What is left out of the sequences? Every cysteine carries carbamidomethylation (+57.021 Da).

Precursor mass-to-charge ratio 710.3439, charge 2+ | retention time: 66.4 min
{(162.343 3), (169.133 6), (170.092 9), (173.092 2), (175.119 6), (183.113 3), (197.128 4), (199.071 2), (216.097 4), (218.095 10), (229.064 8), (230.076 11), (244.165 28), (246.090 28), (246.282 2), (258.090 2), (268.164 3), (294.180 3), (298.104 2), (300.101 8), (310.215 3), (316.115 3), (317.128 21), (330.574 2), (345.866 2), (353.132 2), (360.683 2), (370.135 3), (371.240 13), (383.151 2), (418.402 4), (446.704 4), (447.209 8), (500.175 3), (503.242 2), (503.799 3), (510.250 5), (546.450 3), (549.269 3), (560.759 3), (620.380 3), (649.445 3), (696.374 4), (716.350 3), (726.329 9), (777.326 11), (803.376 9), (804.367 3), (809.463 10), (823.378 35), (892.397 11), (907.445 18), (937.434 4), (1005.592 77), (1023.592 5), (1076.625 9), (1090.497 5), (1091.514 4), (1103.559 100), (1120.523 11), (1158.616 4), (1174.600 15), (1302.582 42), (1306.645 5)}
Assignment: NMAPVLQQS[Phospho]PVR
Confidence in the match: 99%
Not ruled out: none in contention
Molecular formula: C57H99N18O20PS | Bond coverage: 5 of 11 | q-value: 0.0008 | Source protein: Abl interactor 2-like isoform X1 (LOC113053609, A0A6P6KQE5) | Protein positions: 220-231 | Precursor neutral mass: 1418.673 Da
Marked peaks: int. PV-CO = 169.133, y1 = 175.119, int. PV = 197.128, a2 = 218.095, b2-NH3 = 229.064, b2 = 246.090, int. APV = 268.164, b3-NH3 = 300.101, int. PVL = 310.215, b3 = 317.128, y3 = 371.240, y6-H3PO4 = 696.374, y6-NH3 = 777.326, y7-H3PO4 = 809.463, y7 = 907.445, y9-H3PO4 = 1005.592, y10-H3PO4 = 1076.625, y9 = 1103.559, y10 = 1174.600

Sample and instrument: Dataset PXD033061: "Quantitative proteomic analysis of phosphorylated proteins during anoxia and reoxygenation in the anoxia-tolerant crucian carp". Sample organism: Carassius carassius. Experimental condition: material: brain; extract: phosphopeptides (TiO2 enrichment). Proteins were proteolysed with trypsin. MS/MS acquired on Q Exactive.